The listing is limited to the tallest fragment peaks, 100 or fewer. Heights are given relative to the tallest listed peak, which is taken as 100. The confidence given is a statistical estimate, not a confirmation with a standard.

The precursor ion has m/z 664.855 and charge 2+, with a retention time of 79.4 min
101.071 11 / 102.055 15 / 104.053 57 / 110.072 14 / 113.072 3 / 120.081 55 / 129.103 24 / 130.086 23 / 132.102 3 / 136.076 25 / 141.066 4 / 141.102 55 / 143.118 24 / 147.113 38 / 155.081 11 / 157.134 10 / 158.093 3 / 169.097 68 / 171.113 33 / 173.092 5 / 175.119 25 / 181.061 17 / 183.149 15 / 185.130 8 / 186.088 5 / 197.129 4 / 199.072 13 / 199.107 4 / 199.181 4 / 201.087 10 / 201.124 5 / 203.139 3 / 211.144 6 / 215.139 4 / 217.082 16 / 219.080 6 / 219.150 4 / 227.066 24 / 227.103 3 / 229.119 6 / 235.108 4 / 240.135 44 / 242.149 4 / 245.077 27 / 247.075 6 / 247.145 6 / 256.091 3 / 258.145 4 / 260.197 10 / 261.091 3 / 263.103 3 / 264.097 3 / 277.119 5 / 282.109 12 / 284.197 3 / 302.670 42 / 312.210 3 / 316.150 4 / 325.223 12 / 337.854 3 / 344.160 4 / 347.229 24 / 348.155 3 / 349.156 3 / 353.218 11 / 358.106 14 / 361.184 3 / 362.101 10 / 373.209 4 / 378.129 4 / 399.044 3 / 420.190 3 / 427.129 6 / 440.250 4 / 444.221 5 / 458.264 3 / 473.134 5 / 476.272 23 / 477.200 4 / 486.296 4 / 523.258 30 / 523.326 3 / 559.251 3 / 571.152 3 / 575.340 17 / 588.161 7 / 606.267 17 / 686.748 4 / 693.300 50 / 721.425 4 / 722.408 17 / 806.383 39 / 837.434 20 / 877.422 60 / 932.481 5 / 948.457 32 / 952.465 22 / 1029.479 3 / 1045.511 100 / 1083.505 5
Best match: GLIPAALSNMGER, confident
Elemental formula: C56H97N17O18S; Bond coverage: 9 of 12; Observed mass: 1327.695 Da; Stretches of unproven order: G1-L2, N9-M10, G11-E12
Fragment ions: y1 +R (175.12); y3 +GE (361.18); y5 +NM (606.27); y6 +S (693.30); y7 +L (806.38); y8 +A (877.42); y9 +A (948.46); y10 +P (1045.51); y10^2 (523.26); b2 +GL (171.11); b3 +I (284.20); b6 +PAA (523.33); y1-NH3 (158.09); y3-NH3 (344.16); a2 (143.12); int. PAA (240.14); int. IPAA (353.22); int. PAALS (440.25); E immonium (102.06); M immonium (104.05)

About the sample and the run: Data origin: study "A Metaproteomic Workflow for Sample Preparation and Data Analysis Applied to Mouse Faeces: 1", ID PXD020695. Experimental condition: organism: mouse gut metagenome; material: faeces. Proteins were proteolysed with trypsin. Run on Q Exactive HF, fragmented with HCD.